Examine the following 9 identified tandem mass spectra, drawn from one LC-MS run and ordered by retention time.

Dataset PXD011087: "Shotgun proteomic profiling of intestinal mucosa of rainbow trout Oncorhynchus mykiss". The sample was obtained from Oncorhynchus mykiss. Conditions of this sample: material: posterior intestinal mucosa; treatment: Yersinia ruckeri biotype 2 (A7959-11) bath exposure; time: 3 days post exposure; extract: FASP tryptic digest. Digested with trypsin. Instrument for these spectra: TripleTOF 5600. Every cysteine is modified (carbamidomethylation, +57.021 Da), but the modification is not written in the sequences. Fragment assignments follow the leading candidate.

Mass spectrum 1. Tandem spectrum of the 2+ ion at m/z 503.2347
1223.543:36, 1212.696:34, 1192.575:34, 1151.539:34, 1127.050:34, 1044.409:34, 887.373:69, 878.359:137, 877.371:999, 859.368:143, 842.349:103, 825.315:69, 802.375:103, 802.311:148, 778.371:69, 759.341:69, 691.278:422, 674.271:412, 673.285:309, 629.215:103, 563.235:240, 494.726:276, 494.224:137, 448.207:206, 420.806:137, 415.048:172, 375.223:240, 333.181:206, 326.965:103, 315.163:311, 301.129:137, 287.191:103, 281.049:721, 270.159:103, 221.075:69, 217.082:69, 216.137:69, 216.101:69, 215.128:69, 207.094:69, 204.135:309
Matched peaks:
204.135  y(2) +GK
333.181  y(3) +E
448.207  y(4) +D
563.235  y(5) +D
691.278  y(6) +Q
877.371  y(7) +W
673.285  b(5)
859.368  b(7) +EG
315.163  y(3)-18
674.271  y(6)-17
842.349  b(7)-17
287.191  a(2)
494.224  precursor-18^2+
494.726  precursor-17^2+
ID: KWQDDEGK
Chance of being right: 99%
Competing matches: n/a
Molecular formula: C43H64N12O16 | Theoretical neutral mass: 1004.4563 Da

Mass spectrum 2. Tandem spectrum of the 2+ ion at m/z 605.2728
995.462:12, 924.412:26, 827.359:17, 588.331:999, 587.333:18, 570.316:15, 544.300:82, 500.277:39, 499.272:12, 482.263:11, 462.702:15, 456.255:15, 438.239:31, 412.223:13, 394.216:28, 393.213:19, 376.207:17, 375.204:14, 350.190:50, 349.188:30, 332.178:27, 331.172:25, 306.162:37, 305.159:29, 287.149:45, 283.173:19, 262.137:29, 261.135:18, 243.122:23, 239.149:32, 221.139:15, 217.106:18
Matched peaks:
349.188  y(3) +AMK
827.359  y(7)
924.412  y(8) +P
462.702  y(8)^2+
995.462  y(9) +A
ID: DVAPFSEDAMK
Chance of being right: 90%
Competing matches: n/a
Molecular formula: C52H80N12O19S | Theoretical neutral mass: 1208.5383 Da

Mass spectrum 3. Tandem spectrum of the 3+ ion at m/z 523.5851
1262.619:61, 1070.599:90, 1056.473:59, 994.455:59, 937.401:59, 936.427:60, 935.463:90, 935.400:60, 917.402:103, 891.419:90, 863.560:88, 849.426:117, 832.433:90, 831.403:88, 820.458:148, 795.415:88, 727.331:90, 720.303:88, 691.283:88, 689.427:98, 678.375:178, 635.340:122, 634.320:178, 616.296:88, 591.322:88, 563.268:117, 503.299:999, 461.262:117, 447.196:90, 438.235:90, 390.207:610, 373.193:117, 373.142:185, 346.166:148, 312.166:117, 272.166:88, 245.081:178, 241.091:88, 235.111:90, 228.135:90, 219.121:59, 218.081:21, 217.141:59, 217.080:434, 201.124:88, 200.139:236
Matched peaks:
390.207  y(4)
503.299  y(5) +I
849.426  y(8) +NTM
245.081  b(2) +DE
373.142  b(3) +Q
935.400  b(8)
373.193  y(4)-17
831.403  y(8)-18
917.402  b(8)-18
217.080  a(2)
200.139  internal IN-28
228.135  internal IN
235.111  internal AY
ID: DEQAYINTMIGTGR
Chance of being right: 90%
Competing matches: n/a
Molecular formula: C65H105N19O24S | Theoretical neutral mass: 1567.7301 Da

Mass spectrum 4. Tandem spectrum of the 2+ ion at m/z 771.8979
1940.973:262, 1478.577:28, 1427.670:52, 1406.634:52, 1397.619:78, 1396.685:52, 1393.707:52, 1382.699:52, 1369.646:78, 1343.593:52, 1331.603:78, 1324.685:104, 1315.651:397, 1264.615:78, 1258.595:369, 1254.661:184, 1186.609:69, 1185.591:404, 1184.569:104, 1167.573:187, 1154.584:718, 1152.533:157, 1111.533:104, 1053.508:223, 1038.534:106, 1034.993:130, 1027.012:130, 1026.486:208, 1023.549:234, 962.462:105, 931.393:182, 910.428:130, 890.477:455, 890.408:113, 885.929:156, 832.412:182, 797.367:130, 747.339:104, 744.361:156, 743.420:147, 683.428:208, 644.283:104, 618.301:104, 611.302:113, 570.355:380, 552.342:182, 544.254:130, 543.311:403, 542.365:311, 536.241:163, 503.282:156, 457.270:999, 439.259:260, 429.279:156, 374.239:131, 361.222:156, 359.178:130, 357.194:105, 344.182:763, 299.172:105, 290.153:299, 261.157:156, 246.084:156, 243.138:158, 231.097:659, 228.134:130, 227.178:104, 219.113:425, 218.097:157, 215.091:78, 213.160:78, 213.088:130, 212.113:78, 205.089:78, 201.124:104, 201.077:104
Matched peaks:
543.311  y(5)
890.477  y(8) +FAE
1053.508  y(9) +Y
1154.584  y(10) +T
1324.685  y(12) +AV
219.113  b(2) +FA
290.153  b(3) +A
1396.685  b(13)
ID: FAAVTYFAEPDALK
Chance of being right: 99%
Competing matches: n/a
Molecular formula: C74H107N15O21 | Theoretical neutral mass: 1541.7766 Da

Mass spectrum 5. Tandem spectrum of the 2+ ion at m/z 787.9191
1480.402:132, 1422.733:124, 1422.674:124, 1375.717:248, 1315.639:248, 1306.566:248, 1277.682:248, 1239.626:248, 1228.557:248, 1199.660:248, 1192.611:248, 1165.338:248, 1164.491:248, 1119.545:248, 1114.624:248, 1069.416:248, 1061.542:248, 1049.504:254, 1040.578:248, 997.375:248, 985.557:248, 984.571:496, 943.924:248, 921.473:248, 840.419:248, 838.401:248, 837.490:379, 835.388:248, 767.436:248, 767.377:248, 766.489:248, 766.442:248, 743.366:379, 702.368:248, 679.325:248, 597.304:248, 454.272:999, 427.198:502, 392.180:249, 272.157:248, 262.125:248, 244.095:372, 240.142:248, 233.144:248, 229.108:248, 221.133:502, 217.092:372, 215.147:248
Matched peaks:
454.272  y(4)
766.442  y(7) +NVV
837.490  y(8) +A
984.571  y(9) +F
1315.639  b(12)
ID: VTFNEFANVVHGLK
Chance of being right: 90%
Competing matches: n/a
Molecular formula: C73H111N19O20 | Theoretical neutral mass: 1573.8253 Da

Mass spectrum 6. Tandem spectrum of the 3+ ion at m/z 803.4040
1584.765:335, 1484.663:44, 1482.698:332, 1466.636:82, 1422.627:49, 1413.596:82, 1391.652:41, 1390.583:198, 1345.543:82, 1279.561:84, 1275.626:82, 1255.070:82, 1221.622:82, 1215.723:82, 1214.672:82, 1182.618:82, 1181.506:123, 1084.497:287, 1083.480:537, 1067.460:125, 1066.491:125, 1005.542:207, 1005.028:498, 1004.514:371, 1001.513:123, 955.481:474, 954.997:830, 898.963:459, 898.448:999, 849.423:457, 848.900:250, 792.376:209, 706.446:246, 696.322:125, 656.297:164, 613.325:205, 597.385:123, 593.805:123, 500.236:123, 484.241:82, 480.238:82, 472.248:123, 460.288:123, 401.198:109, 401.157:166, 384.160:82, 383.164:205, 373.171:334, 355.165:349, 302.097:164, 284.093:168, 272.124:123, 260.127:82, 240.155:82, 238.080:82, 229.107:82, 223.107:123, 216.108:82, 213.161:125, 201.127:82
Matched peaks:
1083.480  y(10)
1482.698  y(13) +GWR
792.376  y(14)^2+ +T
848.900  y(15)^2+ +L
898.448  y(16)^2+ +V
954.997  y(17)^2+ +I
1004.514  y(18)^2+ +V
302.097  b(3) +EGD
500.236  b(5) +VV
613.325  b(6) +I
1001.513  b(19)^2+
284.093  b(3)-18
383.164  b(4)-18
272.124  internal GDV
ID: EGDVVIVLTGWRPGSGYTNTMR
Chance of being right: 90%
Competing matches: n/a
Molecular formula: C105H166N30O33S | Theoretical neutral mass: 2407.1954 Da

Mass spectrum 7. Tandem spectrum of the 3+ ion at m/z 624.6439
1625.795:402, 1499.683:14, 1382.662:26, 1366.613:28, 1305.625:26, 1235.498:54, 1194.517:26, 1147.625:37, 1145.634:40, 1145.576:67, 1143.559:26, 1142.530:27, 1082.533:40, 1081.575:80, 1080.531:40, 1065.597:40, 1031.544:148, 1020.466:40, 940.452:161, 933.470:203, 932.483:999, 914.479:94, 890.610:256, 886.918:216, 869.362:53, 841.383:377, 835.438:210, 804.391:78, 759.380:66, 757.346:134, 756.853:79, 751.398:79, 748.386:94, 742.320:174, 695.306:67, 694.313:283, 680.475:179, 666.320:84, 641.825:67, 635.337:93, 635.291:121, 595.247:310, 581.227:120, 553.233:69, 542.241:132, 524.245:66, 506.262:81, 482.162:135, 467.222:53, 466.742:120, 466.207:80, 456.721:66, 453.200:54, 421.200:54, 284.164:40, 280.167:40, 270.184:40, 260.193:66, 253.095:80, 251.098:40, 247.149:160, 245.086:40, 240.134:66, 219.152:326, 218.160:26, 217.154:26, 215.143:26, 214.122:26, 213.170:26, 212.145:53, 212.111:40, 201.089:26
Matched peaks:
260.193  y(2) +LK
506.262  y(4) +DM
748.386  y(6) +LE
835.438  y(7) +S
932.483  y(8) +P
466.742  y(8)^2+
1031.544  y(9) +V
1145.576  y(10) +N
641.825  y(11)^2+ +H
756.853  y(13)^2+ +DD
1625.795  y(14) +I
886.918  y(15)^2+ +F
247.149  b(2) +VF
841.383  b(7)
421.200  b(7)^2+
940.452  b(8) +V
914.479  y(8)-18
804.391  y(14)-18^2+
1020.466  b(9)-17
219.152  a(2)
253.095  internal DH
466.207  internal DHNV
482.162  internal DDHN
542.241  internal PSLED
ID: VFIDDHNVPSLEDMLK
Chance of being right: 99%
Competing matches: n/a
Molecular formula: C83H130N20O27S | Theoretical neutral mass: 1870.9135 Da

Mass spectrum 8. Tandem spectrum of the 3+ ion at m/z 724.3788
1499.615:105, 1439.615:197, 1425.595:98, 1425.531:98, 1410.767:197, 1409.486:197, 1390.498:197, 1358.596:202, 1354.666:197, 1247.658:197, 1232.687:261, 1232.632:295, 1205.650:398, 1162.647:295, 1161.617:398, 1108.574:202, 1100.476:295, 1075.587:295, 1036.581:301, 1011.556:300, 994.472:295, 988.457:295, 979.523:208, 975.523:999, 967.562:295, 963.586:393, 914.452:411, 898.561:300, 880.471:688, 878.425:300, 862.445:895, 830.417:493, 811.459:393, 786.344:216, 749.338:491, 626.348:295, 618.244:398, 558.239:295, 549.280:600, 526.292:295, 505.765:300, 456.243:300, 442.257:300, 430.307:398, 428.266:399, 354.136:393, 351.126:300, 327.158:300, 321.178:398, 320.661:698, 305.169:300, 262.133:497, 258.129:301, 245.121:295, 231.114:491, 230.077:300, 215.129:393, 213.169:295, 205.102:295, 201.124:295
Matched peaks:
862.445  y(7)
975.523  y(8) +L
1161.617  y(10) +SV
1232.687  y(11) +A
320.661  b(5)^2+
505.765  b(8)^2+ +LWA
549.280  b(9)^2+ +S
ID: RRDPDLWASVLLESNPFR
Chance of being right: 90%
Competing matches: n/a
Molecular formula: C97H151N29O28 | Theoretical neutral mass: 2170.1283 Da

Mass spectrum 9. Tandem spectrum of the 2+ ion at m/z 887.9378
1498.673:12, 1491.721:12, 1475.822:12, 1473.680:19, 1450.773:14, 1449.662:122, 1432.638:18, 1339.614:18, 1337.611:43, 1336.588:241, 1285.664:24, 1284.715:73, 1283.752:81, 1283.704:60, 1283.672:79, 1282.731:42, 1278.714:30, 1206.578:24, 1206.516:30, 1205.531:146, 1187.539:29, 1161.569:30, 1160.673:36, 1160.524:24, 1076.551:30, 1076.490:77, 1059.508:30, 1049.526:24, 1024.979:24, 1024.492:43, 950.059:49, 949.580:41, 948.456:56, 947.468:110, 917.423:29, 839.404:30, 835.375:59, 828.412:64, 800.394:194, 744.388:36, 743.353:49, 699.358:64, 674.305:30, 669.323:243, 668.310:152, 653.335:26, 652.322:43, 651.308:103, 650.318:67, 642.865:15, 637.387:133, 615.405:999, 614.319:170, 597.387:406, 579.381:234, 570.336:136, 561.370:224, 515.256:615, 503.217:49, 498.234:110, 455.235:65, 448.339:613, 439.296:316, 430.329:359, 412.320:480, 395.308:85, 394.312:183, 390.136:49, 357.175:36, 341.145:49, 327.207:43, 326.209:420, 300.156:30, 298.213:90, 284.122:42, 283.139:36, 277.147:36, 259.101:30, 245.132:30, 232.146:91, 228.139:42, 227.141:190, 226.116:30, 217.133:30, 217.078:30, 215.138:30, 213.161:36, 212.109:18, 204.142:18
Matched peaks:
515.256  y(5)
614.319  y(6) +V
800.394  y(8) +GE
947.468  y(9) +F
1076.490  y(10) +E
1205.531  y(11) +E
1336.588  y(12) +M
1449.662  y(13) +L
227.141  b(2) +(ac)-AL
326.209  b(3) +V
439.296  b(4) +L
570.336  b(5) +M
828.412  b(7) +EE
1161.569  b(10) +FGE
498.234  y(5)-17
1187.539  y(11)-18
1432.638  y(13)-17
298.213  a(3)
284.122  internal PGE
341.145  internal PGEG
390.136  internal MEE
503.217  internal LMEE
ID: (ac)-ALVLMEEFGEVPGEGR
Chance of being right: 99%
Competing matches: n/a
Molecular formula: C78H123N19O26S | Theoretical neutral mass: 1773.8607 Da